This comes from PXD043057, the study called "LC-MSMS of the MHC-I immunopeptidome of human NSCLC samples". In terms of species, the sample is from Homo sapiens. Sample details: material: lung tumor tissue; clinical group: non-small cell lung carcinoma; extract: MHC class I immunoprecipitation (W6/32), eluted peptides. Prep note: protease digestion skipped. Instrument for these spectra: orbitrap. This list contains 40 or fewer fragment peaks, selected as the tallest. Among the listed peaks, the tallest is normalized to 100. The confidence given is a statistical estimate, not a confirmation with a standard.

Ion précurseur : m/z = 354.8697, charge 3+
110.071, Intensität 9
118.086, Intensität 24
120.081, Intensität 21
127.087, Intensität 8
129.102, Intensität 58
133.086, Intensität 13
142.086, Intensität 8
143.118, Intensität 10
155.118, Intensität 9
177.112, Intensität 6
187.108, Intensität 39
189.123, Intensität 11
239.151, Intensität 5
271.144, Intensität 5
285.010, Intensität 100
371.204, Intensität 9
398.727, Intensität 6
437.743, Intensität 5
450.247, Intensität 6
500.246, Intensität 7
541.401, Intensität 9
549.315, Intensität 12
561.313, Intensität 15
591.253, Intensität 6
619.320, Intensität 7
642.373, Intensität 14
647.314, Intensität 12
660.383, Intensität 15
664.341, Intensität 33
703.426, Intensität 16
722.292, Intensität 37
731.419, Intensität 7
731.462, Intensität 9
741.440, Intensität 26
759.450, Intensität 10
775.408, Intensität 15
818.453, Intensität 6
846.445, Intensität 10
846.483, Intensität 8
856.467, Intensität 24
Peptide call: DVREFKVAV
Assignment confidence: 99%
Precursor error: +0.3 ppm | Intensity explained: 29% | From protein: Galectin-8 (LGALS8, O00214) | Observed mass: 1061.587 Da | Residues whose order the peaks leave open: D1-R3
Explained peaks:
118.086: y1+
120.081: imm F
187.108: a2+
189.123: y2+
371.204: b3+
437.743: b7++
500.246: b4+
561.313: internal-REFK
619.320: a5+
647.314: b5+
775.408: b6+
856.467: b7-H2O+